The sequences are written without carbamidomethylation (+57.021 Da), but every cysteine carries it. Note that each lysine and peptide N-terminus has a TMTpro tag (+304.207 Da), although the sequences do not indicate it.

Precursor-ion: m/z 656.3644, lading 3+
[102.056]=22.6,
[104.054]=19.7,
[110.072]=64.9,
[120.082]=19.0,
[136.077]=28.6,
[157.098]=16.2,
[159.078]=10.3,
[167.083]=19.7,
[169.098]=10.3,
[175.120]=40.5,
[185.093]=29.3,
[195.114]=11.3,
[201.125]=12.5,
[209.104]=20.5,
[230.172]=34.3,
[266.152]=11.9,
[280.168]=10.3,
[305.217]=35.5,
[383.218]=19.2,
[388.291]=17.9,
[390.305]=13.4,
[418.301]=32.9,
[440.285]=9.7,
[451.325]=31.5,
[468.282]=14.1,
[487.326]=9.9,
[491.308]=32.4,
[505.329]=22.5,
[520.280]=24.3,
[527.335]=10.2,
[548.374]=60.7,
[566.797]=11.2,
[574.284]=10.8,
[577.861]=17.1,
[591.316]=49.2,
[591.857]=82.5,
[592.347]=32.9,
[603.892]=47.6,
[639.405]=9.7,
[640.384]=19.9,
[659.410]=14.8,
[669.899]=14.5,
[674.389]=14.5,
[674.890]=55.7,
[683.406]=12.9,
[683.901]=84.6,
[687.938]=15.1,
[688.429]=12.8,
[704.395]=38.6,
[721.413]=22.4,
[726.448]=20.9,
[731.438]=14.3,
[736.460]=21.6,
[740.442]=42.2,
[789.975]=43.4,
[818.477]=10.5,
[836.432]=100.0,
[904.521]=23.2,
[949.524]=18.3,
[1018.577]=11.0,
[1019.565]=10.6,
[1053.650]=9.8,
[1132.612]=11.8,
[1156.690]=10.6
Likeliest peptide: LSTDDLNSLIAHAHR (almost certain)
Modifications: only the fixed ones; Precursor error: +8.0 ppm; Bonds covered: 11 of 14; Taxon: Mus musculus; Stretches of unproven order: T3-D4, S8-L9, A13-H14
Assigned peaks:
| m/z | ion |
|---|---|
| 110.072 | immonium H |
| 175.120 | y1 |
| 305.217 | cleaved tag |
| 383.218 | y3 |
| 390.305 | a1 |
| 418.301 | b1 |
| 487.326 | b2-18 |
| 505.329 | b2 |
| 520.280 | y4 |
| 574.284 | y5-17 |
| 591.316 | y5 |
| 704.395 | y6 |
| 721.413 | b4 |
| 836.432 | b5 |
| 904.521 | y8 |
| 949.524 | b6 |
| 1018.577 | y9 |

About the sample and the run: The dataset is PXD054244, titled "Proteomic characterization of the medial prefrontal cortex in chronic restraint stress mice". The biological source of the sample is Mus musculus. Sample conditions: material: medial prefrontal cortex. Peptides were generated by digestion with trypsin. MS instrument: Orbitrap Fusion Lumos.